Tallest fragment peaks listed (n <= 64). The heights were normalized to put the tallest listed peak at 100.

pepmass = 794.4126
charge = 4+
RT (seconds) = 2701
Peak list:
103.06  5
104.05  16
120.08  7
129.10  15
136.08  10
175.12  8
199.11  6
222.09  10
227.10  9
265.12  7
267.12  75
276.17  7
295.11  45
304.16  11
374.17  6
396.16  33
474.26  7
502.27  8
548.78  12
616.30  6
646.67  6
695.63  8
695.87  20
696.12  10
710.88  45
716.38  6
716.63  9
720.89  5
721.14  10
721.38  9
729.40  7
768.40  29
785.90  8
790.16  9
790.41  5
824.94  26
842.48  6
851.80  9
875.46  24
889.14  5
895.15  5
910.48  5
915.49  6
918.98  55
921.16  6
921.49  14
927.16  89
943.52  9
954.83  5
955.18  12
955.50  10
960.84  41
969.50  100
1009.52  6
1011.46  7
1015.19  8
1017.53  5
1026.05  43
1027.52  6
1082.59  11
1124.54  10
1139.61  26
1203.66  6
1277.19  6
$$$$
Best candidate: MYTPEFKNILTSTLDGLRAEGLYKEER, very strong
Calculated mass: 3173.6067 Da
Explained intensity: 78%
Cleavages seen: 16 of 26
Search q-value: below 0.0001
Protein match: 2-amino-3-ketobutyrate coenzyme A ligase (kbl, B2ULD3)
Location: 1-27
Protein's organism: Akkermansia muciniphila
Precursor neutral mass: 3173.621 Da
Peak identities: 969.50 -> y17++, 927.16 -> y24+++, 267.12 -> a2+, 918.98 -> y16++, 710.88 -> y12++, 295.11 -> b2+, 1026.05 -> y18++, 960.84 -> y25+++, 396.16 -> b3+, 768.40 -> y13++, 824.94 -> y14++, 1139.61 -> y20++, 875.46 -> y15++, 104.05 -> imm M, 304.16 -> y2+, 1082.59 -> y19++, 1124.54 -> b9+, 136.08 -> imm Y, 227.10 -> int(PE), 790.16 -> prec-NH3++++, 851.80 -> y22+++, 502.27 -> int(PEFK), 175.12 -> y1+, 1015.19 -> y26+++, 1011.46 -> b8+, 120.08 -> imm F, 276.17 -> int(FK), 265.12 -> int(YT), 474.26 -> y12+++, 1203.66 -> y21++, 646.67 -> y17+++, 199.11 -> int(TP), 374.17 -> int(PEF), 1277.19 -> y22++, 790.41 -> prec-NH3++++ isotope, 1017.53 -> y18-NH3++

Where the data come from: The sample was sourced from Akkermansia muciniphila ATCC BAA-835. Sample conditions: strain: MucT (ATCC BAA-835); material: cells; medium: basal medium; treatment: vehicle control; time: 12 h. The sample was digested using trypsin. Acquisition: HCD on Orbitrap Exploris 480.